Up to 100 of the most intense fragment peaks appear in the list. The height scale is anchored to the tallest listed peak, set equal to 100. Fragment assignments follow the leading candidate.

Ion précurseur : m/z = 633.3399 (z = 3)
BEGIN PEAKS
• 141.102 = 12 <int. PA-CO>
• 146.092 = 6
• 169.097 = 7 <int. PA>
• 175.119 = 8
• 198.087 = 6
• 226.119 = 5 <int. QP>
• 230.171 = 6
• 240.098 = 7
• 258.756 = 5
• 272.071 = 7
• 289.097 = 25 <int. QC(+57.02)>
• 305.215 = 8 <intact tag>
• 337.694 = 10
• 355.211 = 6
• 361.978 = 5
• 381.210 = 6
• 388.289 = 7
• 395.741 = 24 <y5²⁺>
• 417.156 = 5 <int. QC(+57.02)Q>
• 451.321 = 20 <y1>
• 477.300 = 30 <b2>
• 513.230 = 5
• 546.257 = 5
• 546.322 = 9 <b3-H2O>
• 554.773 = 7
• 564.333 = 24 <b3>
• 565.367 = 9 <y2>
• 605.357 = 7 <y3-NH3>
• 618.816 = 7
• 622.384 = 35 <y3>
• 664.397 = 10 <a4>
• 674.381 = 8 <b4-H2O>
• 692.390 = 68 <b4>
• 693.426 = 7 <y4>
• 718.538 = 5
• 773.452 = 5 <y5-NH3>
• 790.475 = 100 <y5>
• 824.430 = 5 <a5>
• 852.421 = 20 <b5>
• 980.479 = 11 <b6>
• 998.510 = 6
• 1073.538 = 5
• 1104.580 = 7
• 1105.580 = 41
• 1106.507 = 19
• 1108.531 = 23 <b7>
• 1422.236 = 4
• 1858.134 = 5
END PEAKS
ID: (+304.21)-TASQC(+57.02)QQPAGNK(+304.21)
P(correct): 0.99
Chemical formula: C66[13C]14H134N20[15N]4O26S | Error: +0.3 ppm | Bond coverage: 10 of 11 | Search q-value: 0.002 | Precursor neutral mass: 1896.998 Da | Termini: one end was not made by the enzyme

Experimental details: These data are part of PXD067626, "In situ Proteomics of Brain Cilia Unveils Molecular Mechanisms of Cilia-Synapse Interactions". Taxon: Mus musculus. Experimental condition: extract: streptavidin-enriched biotinylated proteins; fraction: fraction 6. Proteins were digested with trypsin. MS2 fragmentation method: HCD.